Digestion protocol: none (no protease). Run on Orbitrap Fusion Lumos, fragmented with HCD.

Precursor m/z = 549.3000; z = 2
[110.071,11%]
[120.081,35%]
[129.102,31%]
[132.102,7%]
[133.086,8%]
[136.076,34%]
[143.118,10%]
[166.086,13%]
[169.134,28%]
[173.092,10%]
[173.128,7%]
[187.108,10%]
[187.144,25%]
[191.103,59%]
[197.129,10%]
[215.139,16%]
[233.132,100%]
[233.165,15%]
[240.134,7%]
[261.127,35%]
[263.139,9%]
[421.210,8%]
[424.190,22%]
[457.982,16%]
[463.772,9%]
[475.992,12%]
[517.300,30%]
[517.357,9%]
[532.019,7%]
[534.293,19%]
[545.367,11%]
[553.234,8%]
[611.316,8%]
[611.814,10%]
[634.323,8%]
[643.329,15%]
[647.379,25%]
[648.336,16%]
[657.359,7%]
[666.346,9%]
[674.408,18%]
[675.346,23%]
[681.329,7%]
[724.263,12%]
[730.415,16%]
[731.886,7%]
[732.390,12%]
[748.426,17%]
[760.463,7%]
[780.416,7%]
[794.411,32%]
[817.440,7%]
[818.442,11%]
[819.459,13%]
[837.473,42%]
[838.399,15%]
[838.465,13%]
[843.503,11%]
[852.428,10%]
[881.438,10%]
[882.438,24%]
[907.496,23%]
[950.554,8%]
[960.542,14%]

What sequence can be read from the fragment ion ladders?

Converting the precursor at m/z 549.3000 (2+) to neutral mass gives 1096.585 Da.

y-ion series, C-terminus onward, starting at 19.018 (water plus a proton):
y2 191.103: +172.085 = a gap that may be A + T (this step gives no order)
y ion 545.367: +354.264 = residues left unassigned
y ion 674.408: +129.041 = E
y ion 837.473: +163.065 = Y
y ion 950.554: +113.081 = L/I
Between the last y ion and the whole peptide (MH+): 147.04 = M(+15.99)

Reading from the N-terminal end, the b series starts at a proton (1.007):
b2 261.127: +260.120 = a gap that may be L/I + M(+15.99), or P + Y (this step gives no order)
b3 424.190: +163.063 = Y
b4 553.234: +129.044 = E
b5 681.329: +128.095 = K
b6 794.411: +113.082 = L/I
b7 907.496: +113.085 = L/I
End of the b ladder to MH+ - H2O: 172.09 = a gap that may be A + T (this step gives no order)

Reading, N- to C-terminus: M[+15.9949]LYEKLL(172.085 Da) (unresolved stretches are given as masses). Each L may be isoleucine.

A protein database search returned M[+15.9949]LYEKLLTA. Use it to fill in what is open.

172.085 Da is TA, whose residues add up to 172.085.
Its calculated mass is 1096.584 Da, and the precursor gives 1096.585.

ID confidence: secure, 99%
What each peak is:
191.103 y2
545.367 y5
674.408 y6
837.473 y7
950.554 y8
261.127 b2
424.190 b3
553.234 b4
681.329 b5
794.411 b6
907.496 b7
173.092 y2-H2O
819.459 y7-H2O
197.129 b2-CH4SO
730.415 b6-CH4SO
843.503 b7-CH4SO
233.132 a2
517.300 parent-CH4SO 2+
421.210 internal-YEK
534.293 internal-LYEK
136.076 immonium Y